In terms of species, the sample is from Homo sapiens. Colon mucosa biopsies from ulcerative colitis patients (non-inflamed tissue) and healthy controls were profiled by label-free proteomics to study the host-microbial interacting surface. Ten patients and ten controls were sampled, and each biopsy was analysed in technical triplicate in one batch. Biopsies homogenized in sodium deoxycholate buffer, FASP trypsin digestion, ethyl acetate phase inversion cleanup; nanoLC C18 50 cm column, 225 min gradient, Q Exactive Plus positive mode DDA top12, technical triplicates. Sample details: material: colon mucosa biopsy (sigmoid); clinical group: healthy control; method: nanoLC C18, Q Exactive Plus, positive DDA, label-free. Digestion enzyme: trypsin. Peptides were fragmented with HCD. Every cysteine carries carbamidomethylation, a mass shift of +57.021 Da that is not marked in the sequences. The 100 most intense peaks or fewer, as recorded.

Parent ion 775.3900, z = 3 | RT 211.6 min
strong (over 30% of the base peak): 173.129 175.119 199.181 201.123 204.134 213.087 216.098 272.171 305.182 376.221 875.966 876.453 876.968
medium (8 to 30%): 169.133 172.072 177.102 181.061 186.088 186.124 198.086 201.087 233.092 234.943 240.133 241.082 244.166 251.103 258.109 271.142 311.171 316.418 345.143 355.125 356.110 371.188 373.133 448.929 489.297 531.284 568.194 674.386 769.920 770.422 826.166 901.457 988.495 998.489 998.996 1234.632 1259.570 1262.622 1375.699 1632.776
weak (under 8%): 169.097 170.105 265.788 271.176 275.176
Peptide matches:
- LSQEDPDYGIRDLFNAIATGK with an M+1 precursor (90%)
Mods: none; Monoisotopic mass: 2322.1492 Da; Explained intensity: 39%; Cleavages seen: 8 of 20; Species: Homo sapiens; Neutral mass: 2323.148 Da (M+1 peak); Residues the ladder does not order: L1-S2, Q3-D5, P6-D7, Y8-F14, N15-A16, G20-K21
Annotated peaks: 173.13 a2+ | 186.12 y2-H2O+ | 201.12 b2+ | 204.13 y2+ | 305.18 y3+ | 311.17 b3-H2O+ | 345.14 int SQE | 355.13 int QED-H2O | 373.13 int QED | 376.22 y4+ | 489.30 y5+ | 674.39 y7+ | 769.92 y14++ | 770.42 y14++ iso1 | 875.97 y16++ | 1632.78 b14-NH3+